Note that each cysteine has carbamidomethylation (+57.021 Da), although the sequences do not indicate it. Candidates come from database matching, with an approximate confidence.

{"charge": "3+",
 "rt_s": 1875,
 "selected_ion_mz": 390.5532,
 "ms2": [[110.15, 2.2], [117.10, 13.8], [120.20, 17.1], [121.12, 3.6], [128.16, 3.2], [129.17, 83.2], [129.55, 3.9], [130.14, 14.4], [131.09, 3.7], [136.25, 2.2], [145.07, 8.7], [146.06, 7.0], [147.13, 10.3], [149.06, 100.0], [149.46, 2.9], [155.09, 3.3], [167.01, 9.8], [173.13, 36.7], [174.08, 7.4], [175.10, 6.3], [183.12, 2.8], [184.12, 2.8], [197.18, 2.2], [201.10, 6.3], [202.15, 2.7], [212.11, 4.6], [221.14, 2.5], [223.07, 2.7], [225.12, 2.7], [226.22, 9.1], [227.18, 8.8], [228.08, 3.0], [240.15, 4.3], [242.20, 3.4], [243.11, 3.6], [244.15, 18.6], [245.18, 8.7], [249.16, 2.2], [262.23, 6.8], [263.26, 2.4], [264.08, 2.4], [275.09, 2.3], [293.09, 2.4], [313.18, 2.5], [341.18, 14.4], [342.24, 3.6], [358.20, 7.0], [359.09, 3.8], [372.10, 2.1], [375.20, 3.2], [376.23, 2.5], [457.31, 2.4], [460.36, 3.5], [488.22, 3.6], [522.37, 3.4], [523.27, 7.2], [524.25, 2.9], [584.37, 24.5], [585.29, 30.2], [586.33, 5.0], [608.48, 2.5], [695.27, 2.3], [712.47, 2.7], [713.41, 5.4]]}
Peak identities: y1 147.13, y2 244.15, y3 358.20, y5 584.37, y6 712.47, b2 145.07, b4²⁺ 173.13, y1-H2O 129.17, y2-H2O 226.22, y3-NH3 341.18, b3-H2O 240.15, a2 117.10
Candidates: {"GSLSLKPENPK": 0.99}
Calculated mass: 1168.6452 Da
Precursor mass error: -6.3 ppm
Intensity explained: 40%
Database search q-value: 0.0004
Protein match: Uncharacterized protein (AB1Y20_012916, A0AB34IMQ0)
Taxon: Prymnesium parvum
Neutral mass: 1168.638 Da
Stretches of unproven order: G1-S2, L3-S4, P7-E8

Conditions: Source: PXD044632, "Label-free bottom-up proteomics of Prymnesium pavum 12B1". Sample species: Prymnesium parvum. Sample details: strain: 12B1; material: lyophilized cell pellet; extract: tryptic peptides (urea/SDS lysate). The proteins underwent trypsin digestion. Instrument = Orbitrap Fusion; fragmentation = HCD. Expect fragment mass errors of up to 0.5 m/z.